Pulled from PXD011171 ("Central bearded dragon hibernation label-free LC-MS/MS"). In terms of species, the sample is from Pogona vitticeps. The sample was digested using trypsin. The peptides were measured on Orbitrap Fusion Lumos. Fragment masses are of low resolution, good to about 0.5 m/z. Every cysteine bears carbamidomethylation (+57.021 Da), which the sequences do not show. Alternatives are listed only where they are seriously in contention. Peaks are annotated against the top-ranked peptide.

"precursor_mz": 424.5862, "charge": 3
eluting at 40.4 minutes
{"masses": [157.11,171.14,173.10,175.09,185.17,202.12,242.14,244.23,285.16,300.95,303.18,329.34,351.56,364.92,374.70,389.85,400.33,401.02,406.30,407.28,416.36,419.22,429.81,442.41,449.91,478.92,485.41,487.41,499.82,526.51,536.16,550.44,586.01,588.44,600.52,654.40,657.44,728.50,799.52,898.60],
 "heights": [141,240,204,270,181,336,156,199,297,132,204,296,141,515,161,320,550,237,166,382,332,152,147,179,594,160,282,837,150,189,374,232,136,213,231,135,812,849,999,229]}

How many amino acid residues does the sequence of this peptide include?
13 residues long.

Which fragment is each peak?
175.09 = y1+; 416.36 = y3+; 487.41 = y4+; 244.23 = y4++; 600.52 = y5+; 300.95 = y5++; 657.44 = y6+; 329.34 = y6++; 728.50 = y7+; 364.92 = y7++; 799.52 = y8+; 400.33 = y8++; 898.60 = y9+; 449.91 = y9++; 536.16 = y11++; 202.12 = b2+; 157.11 = y1-H2O+; 185.17 = b2-NH3+; 285.16 = b3-H2O+ or y2-H2O+; 303.18 = b3+ or y2+; 485.41 = b11++ or y10++

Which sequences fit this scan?
SNTAVAAGIAIKR
Chance of being right: 99%